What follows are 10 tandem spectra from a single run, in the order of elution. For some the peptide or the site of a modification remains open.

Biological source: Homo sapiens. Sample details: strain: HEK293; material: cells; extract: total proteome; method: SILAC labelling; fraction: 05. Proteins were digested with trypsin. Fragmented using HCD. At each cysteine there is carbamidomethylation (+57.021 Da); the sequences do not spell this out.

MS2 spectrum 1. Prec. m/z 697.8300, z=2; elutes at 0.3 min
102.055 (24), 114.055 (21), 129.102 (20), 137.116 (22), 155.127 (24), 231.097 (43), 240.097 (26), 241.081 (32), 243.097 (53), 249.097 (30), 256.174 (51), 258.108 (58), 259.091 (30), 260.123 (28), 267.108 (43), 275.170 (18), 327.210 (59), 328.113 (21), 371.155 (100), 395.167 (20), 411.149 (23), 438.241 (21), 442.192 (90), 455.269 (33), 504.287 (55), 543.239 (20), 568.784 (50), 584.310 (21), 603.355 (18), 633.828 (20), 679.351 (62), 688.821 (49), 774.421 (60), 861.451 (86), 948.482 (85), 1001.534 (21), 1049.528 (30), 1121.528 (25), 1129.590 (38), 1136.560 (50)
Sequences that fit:
1. EESTSSGNVSNRK (99%)
Monoisotopic mass: 1393.6433 Da
Residues the ladder does not order: G7-N8, S10-K13
Assignments:
102.055 → a1+
129.102 → y1-H2O+
231.097 → a2+
241.081 → b2-H2O+
259.091 → b2+
328.113 → b3-H2O+
504.287 → y4+
568.784 → y11++
603.355 → y5+
688.821 → parent-H2O++
774.421 → y7+
861.451 → y8+
948.482 → y9+
1049.528 → y10+
1136.560 → y11+
Another precursor seems to contribute: EHQVVRNEEQK (2+), giving b2+ 267.108, y2+ 275.170, b3+ 395.167, y8+ 1001.534, b9+ 1121.528, y9+ 1129.590

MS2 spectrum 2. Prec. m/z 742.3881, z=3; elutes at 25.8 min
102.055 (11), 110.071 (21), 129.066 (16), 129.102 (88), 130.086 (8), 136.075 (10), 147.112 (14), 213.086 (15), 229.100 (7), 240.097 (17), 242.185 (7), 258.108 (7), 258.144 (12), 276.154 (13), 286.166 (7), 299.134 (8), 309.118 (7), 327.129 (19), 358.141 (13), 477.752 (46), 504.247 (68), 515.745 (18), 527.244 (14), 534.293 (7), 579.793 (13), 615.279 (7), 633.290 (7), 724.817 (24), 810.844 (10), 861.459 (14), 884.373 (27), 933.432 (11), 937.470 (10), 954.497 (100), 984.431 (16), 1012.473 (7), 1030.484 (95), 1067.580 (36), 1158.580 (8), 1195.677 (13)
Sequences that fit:
1. RKLETNPDIKPSNVEPMEK (90%)
Monoisotopic mass: 2224.1522 Da
Residues the ladder does not order: R1-D8, S12-V14, P16-M17
Assignments:
102.055 → immonium E
129.102 → y1-H2O+
130.086 → y1-NH3+
147.112 → y1+
213.086 → int PD
229.100 → int PM
242.185 → int KL
258.144 → y2-H2O+
276.154 → y2+
299.134 → int PSN
327.129 → int NPD
358.141 → int EPM
477.752 → b8++
504.247 → y4+
515.745 → y9++
527.244 → int PSNVE
534.293 → b9++
579.793 → y10++
615.279 → y5-H2O+
633.290 → y5+
861.459 → b15++
933.432 → y8+
937.470 → b8-NH3+
954.497 → b8+
1012.473 → y9-H2O+
1030.484 → y9+
1067.580 → b9+
1158.580 → y10+
1195.677 → b10+

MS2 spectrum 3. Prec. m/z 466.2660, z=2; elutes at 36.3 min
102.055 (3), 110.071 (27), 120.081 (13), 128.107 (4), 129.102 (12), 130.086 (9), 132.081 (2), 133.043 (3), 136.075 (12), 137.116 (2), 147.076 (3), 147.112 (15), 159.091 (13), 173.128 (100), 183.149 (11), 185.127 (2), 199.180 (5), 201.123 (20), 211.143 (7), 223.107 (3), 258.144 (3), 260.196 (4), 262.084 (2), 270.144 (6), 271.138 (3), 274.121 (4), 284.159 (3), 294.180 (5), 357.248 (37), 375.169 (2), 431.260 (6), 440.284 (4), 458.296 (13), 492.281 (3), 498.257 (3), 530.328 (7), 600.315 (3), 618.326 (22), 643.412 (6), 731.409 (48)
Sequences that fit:
1. SLLCTPIK (99%)
Monoisotopic mass: 930.5208 Da
Residues the ladder does not order: S1-L2
Assignments:
129.102 → y1-H2O+
130.086 → y1-NH3+
133.043 → immonium C(cam)
147.112 → y1+
173.128 → a2+
183.149 → int PI-CO
201.123 → b2+
211.143 → int PI
260.196 → y2+
262.084 → int CT
274.121 → int LC
357.248 → y3+
375.169 → int LCT
440.284 → y4-H2O+
458.296 → y4+
600.315 → y5-H2O+
618.326 → y5+
731.409 → y6+

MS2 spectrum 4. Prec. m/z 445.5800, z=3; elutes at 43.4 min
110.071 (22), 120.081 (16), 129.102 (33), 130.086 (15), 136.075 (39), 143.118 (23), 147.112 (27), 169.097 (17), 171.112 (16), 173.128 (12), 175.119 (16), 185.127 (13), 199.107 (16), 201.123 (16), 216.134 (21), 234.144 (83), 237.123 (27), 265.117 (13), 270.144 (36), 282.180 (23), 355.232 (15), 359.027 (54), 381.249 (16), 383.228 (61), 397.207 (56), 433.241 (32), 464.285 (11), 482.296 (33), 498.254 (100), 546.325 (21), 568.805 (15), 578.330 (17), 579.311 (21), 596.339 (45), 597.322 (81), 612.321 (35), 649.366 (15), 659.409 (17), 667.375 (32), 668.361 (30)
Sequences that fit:
1. TPALVNAAVTYSK (99%)
Monoisotopic mass: 1333.7242 Da
Residues the ladder does not order: T1-P2
Assignments:
129.102 → y1-H2O+
130.086 → y1-NH3+
136.075 → immonium Y
147.112 → y1+
169.097 → int PA
171.112 → a2+
173.128 → int VT-CO
185.127 → int AL
199.107 → b2+
201.123 → int VT
216.134 → y2-H2O+
234.144 → y2+
237.123 → int TY-CO
265.117 → int TY
270.144 → b3+
282.180 → int PAL
355.232 → a4+
381.249 → int PALV
383.228 → b4+
397.207 → y3+
464.285 → b5-H2O+
482.296 → b5+
498.254 → y4+
578.330 → b6-H2O+
579.311 → b6-NH3+
596.339 → b6+
597.322 → y5+
649.366 → b7-H2O+
667.375 → b7+
668.361 → y6+

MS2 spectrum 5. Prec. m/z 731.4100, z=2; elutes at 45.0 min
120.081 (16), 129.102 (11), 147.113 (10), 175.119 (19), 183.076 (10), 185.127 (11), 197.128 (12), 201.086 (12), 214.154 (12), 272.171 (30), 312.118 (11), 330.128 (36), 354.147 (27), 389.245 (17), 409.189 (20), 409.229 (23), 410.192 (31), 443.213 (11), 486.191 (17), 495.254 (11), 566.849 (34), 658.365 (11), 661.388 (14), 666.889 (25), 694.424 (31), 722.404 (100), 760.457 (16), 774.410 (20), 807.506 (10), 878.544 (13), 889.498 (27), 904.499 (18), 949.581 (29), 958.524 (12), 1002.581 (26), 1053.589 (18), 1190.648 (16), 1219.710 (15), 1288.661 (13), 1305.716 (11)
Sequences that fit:
1. EAEILEVLRHPR (99%)
Monoisotopic mass: 1460.8100 Da
Residues the ladder does not order: L5-E6, V7-R9
Assignments:
175.119 → y1+
183.076 → b2-H2O+
201.086 → b2+
272.171 → y2+
312.118 → b3-H2O+
330.128 → b3+
389.245 → y6++
409.229 → y3+
443.213 → b4+
566.849 → y9++
661.388 → y5-NH3+
666.889 → y11++
722.404 → parent-H2O++
760.457 → y6-NH3+
889.498 → y7-NH3+
1002.581 → y8-NH3+
1053.589 → b9+
1190.648 → b10+

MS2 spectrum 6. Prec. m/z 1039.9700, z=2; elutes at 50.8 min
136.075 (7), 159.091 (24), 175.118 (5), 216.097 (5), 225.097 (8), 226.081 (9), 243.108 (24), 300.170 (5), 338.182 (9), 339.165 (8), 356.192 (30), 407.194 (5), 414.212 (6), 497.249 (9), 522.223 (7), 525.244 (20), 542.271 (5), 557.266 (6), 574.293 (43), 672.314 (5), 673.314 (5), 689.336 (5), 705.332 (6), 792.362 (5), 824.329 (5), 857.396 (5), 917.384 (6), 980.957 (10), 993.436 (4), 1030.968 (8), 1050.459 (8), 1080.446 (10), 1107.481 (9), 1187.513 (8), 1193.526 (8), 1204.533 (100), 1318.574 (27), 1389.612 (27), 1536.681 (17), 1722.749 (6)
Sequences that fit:
1. QNLWFANPGGSNSMPSQSR isolated at M+1 (90%)
Monoisotopic mass: 2076.9436 Da
Residues the ladder does not order: Q1-N2, S11-N12, P15-S18
Assignments:
159.091 → immonium W
175.118 → y1+
216.097 → int SQ
225.097 → b2-H2O+
226.081 → b2-NH3+
243.108 → b2+
300.170 → int LW
338.182 → b3-H2O+
339.165 → b3-NH3+
356.192 → b3+
414.212 → int NLW
525.244 → b4-NH3+
542.271 → b4+
557.266 → y5-NH3+
574.293 → y5+
672.314 → b5-NH3+
673.314 → b5-NH3+ isotope
689.336 → b5+
705.332 → y6+
792.362 → y7+
857.396 → b7-NH3+
993.436 → y9+
1030.968 → parent-NH3++
1050.459 → y10+
1107.481 → y11+
1187.513 → y12-NH3+
1204.533 → y12+
1318.574 → y13+
1389.612 → y14+
1536.681 → y15+
1722.749 → y16+

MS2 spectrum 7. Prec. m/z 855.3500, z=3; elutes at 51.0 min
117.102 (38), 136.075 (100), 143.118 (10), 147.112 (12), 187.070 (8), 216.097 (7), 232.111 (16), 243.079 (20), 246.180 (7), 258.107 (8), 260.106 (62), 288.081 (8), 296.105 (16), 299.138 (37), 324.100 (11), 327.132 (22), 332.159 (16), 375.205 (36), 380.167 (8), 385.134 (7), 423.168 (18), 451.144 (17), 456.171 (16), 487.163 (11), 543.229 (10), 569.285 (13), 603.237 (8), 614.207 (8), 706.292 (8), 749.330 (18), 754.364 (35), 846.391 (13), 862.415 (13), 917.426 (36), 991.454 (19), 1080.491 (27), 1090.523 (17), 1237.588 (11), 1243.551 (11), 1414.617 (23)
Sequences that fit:
1. VCYYYDGDIGNYYYGQGHPMK isolated at M+1 (65%)
2. VCYYYDGDIGN(deam)YYYGQGHPMK (25%)
Assignments for the first candidate:
136.075 → immonium Y
147.112 → y1+
232.111 → a2+
260.106 → b2+
288.081 → int DGD
296.105 → int CY-CO
299.138 → int YY-CO
324.100 → int CY
327.132 → int YY
375.205 → y3+
380.167 → int GQGH
423.168 → b3+
451.144 → int YDGD
487.163 → int CYY
569.285 → y5+
754.364 → y7+
917.426 → y8+
1080.491 → y9+
1243.551 → y10+
1414.617 → y12+

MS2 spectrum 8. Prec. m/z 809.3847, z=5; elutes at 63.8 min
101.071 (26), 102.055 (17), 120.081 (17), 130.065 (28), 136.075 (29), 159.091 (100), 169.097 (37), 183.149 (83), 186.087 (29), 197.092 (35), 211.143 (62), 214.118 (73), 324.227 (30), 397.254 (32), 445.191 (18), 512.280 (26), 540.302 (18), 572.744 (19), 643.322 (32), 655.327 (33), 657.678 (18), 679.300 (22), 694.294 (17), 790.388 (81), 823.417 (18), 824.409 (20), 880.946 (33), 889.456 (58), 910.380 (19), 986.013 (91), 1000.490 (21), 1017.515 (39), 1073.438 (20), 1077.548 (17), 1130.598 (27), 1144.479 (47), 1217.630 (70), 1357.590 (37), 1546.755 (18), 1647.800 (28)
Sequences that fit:
1. VNPSQTHNNMYAWGQESGAPILTDDVSLQVFMDHLK (90%)
Monoisotopic mass: 4041.8989 Da
Residues the ladder does not order: V1-N2, P3-A12, W13-A19, P20-I21, D24-V26, H34-K36
Assignments:
101.071 → immonium Q
102.055 → immonium E
120.081 → immonium F
136.075 → immonium Y
159.091 → immonium W
169.097 → int AP
183.149 → int PI-CO
186.087 → int GQ
197.092 → b2-NH3+
211.143 → int PI
214.118 → b2+
324.227 → int PIL
397.254 → y3+
445.191 → int LTDD
512.280 → y4+
540.302 → int PILTD
643.322 → y5+
655.327 → int PILTDD
657.678 → y17+++
679.300 → b12++
790.388 → y6+
824.409 → y14++
880.946 → y15++
889.456 → y7+
986.013 → y17++
1000.490 → y8-NH3+
1017.515 → y8+
1130.598 → y9+
1217.630 → y10+
1357.590 → b12+
1546.755 → y13+
1647.800 → y14+

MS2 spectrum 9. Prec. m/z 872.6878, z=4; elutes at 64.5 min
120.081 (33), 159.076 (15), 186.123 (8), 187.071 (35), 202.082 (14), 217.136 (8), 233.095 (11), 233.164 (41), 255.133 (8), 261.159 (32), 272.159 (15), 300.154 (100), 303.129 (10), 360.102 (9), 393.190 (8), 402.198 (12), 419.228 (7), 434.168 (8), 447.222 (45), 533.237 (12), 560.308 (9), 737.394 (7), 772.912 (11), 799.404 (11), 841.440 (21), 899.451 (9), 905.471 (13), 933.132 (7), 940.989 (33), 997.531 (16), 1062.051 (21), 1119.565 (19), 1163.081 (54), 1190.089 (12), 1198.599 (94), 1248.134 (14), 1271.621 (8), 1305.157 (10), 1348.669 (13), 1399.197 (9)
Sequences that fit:
1. DAIFIMTSNVASDEIAQHALQLRQEALEMSR (99%)
Monoisotopic mass: 3486.7235 Da
Residues the ladder does not order: D1-A2, S12-D13, L20-L22, R23-E28, M29-R31
Assignments:
120.081 → immonium F
159.076 → a2+
187.071 → b2+
202.082 → int SN
233.095 → int MT
233.164 → int IF-CO
261.159 → int IF
272.159 → a3+
300.154 → b3+
303.129 → int TSN
393.190 → y3+
402.198 → int TSNV
419.228 → a4+
434.168 → int MTSN
447.222 → b4+
560.308 → b5+
737.394 → y12++
772.912 → y13++
799.404 → y21+++
841.440 → y14++
899.451 → y24+++
905.471 → y15++
933.132 → y25+++
940.989 → y16++
997.531 → y17++
1062.051 → y18++
1119.565 → y9+
1163.081 → y20++
1190.089 → y21-NH3++
1198.599 → y21++
1248.134 → y22++
1305.157 → y23++
1348.669 → y24++
1399.197 → y25++

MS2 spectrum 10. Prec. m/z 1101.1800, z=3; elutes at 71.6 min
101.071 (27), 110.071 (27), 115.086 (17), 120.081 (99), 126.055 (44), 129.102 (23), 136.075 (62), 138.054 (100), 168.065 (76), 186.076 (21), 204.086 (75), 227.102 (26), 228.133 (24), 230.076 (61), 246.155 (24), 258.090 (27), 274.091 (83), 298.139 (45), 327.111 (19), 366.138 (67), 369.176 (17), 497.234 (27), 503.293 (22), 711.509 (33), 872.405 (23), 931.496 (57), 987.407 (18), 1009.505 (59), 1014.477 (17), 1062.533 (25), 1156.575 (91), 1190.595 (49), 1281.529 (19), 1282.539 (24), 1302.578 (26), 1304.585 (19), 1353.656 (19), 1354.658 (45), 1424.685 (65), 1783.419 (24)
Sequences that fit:
1. LSGGDDDAAGQFFPEAAQVAYQMWELSAVAR isolated at M+1 (90%)
Monoisotopic mass: 3299.5193 Da
Residues the ladder does not order: L1-Q11, P14-V19, W24-L26, S27-V29, A30-R31
Assignments:
101.071 → immonium Q
120.081 → immonium F
136.075 → immonium Y
230.076 → int GGD
246.155 → y2+
298.139 → int PEA
369.176 → int PEAA
497.234 → int PEAAQ
503.293 → y5+
931.496 → y8+
987.407 → b11+
1062.533 → y9+
1190.595 → y10+
1281.529 → b13+
1282.539 → b13+ isotope
1353.656 → y11+
1354.658 → y11+ isotope
1424.685 → y12+